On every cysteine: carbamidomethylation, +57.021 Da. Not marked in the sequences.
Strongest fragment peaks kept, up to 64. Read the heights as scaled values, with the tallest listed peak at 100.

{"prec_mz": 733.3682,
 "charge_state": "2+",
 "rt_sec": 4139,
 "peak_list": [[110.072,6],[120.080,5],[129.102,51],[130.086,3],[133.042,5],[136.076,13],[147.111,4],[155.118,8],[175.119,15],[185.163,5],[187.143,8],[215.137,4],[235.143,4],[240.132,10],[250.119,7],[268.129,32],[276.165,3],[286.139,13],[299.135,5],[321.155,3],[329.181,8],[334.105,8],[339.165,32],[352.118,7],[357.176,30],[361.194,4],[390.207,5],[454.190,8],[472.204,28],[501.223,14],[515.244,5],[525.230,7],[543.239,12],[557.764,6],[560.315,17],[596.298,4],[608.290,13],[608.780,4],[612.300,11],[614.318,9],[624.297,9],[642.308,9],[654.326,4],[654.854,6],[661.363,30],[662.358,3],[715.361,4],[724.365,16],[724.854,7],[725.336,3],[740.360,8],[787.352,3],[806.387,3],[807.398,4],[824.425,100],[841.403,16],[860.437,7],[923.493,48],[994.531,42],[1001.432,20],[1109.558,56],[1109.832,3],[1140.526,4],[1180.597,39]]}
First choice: (fo)-EKADAVYTGLNTR, 80% or EK(fo)ADAVYTGLNTR, 10%
Protein's organism: Mus musculus
Observed mass: 1464.722 Da
Annotation under the best match: [(136.076, "imm. Y"), (175.119, "y1"), (268.129, "b2-H2O"), (276.165, "y2"), (286.139, "b2"), (329.181, "a3"), (339.165, "b3-H2O"), (357.176, "b3"), (390.207, "y3"), (454.190, "b4-H2O"), (472.204, "b4"), (515.244, "a5"), (525.230, "b5-H2O"), (543.239, "b5"), (560.315, "y5"), (614.318, "a6"), (624.297, "b6-H2O"), (642.308, "b6"), (654.854, "y12²⁺"), (661.363, "y6"), (724.365, "prec-H2O²⁺"), (724.854, "prec-NH3²⁺"), (807.398, "y7-NH3"), (824.425, "y7"), (923.493, "y8"), (994.531, "y9"), (1109.558, "y10"), (1180.597, "y11")]

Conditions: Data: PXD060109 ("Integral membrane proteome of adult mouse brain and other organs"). The sample analysed here came from Mus musculus. The protease used was trypsin.